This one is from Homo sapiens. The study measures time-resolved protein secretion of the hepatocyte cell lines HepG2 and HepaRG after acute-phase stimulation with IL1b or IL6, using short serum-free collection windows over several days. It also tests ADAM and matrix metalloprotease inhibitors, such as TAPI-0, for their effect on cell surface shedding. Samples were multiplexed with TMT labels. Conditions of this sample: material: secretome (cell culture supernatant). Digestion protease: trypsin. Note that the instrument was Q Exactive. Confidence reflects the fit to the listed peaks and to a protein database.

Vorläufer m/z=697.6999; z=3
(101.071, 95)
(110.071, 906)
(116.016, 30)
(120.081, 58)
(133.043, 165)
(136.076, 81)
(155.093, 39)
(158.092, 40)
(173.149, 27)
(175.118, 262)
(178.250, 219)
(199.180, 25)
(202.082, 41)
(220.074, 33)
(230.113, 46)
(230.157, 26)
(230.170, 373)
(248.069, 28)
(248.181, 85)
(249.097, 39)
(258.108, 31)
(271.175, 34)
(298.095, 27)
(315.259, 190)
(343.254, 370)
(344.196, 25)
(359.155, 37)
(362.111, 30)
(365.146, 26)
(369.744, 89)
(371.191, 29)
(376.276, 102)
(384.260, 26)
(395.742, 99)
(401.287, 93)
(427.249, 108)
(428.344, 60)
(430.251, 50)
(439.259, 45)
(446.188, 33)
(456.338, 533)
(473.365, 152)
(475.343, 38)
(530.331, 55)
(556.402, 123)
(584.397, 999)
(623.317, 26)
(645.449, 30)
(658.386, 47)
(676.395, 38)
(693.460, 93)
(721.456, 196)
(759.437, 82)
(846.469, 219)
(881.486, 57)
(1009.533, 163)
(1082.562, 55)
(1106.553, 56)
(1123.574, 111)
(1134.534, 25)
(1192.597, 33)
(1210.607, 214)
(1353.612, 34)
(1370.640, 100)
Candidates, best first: {"(tmt)-IIQHC(cam)SNYSTQELLR": "99%"}
Molecular formula: C87[13C]4H148N25[15N]O28S; Monoisotopic mass: 2090.0782 Da; Precursor mass error: -0.1 ppm; Intensity explained: 82%; Cleavages seen: 13 of 14; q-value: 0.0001; Source protein: Dynamin-1-like protein (DNM1L, O00429); Protein positions: 442-456; Taxon: Homo sapiens; Precursor neutral mass: 2090.078 Da
Fragment assignments: b3 = 584.40; imm. H = 110.07; b2 = 456.34; whole tag = 230.17; b1 = 343.25; y1 = 175.12; y7 = 846.47; y10 = 1210.61; b4 = 721.46; a1 = 315.26; imm. C(cam) = 133.04; y8 = 1009.53; a3 = 556.40; y9 = 1123.57; y11 = 1370.64; imm. Q = 101.07; y3 = 401.29; a4 = 693.46; y6 = 759.44; imm. Y = 136.08; a2 = 428.34; b5 = 881.49; y9-NH3 = 1106.55; y4 = 530.33; b7 = 1082.56; y5 = 658.39; int(TQ) = 230.11; int(SN) = 202.08; y1-NH3 = 158.09; int(TQE) = 359.16; y11-NH3 = 1353.61; y2-NH3 = 271.18; y10-H2O = 1192.60; int(C(cam)S-CO) = 220.07; int(STQE) = 446.19; int(QE) = 258.11; int(C(cam)SN) = 362.11; int(QEL) = 371.19; int(C(cam)S) = 248.07; int(HC(cam)) = 298.10; int(SNY) = 365.15; y3-NH3 = 384.26; b8(2+) = 623.32